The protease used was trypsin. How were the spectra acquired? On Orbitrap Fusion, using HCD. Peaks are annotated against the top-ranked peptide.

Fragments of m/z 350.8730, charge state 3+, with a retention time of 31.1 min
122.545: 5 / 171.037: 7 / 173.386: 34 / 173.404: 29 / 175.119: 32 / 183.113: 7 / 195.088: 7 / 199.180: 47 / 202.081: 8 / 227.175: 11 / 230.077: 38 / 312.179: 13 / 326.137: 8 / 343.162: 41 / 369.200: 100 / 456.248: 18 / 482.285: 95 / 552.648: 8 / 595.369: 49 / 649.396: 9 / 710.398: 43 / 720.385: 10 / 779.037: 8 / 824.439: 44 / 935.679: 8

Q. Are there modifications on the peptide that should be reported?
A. No reportable modification.

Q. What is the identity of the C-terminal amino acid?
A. R = arginine.

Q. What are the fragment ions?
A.
  175.119 y1 +R
  312.179 y2 +H
  369.200 y3 +G
  482.285 y4 +L
  595.369 y5 +L
  710.398 y6 +D
  824.439 y7 +N
  227.175 b2 +II
  456.248 b4 +ND
  199.180 a2
  195.088 GH internal
  202.081 ND-CO internal
  230.077 ND internal
  343.162 IND internal

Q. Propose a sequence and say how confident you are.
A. IINDLLGHR (prob. 0.99)

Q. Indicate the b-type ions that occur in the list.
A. b2 and b4.

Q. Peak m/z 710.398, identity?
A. The peak at m/z 710.398 is the ion y6, which here means the last 6 residues (DLLGHR), charge 1+.

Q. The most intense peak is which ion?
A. The ion at m/z 369.200 is y3, corresponding to the last 3 residues (GHR), charge 1+.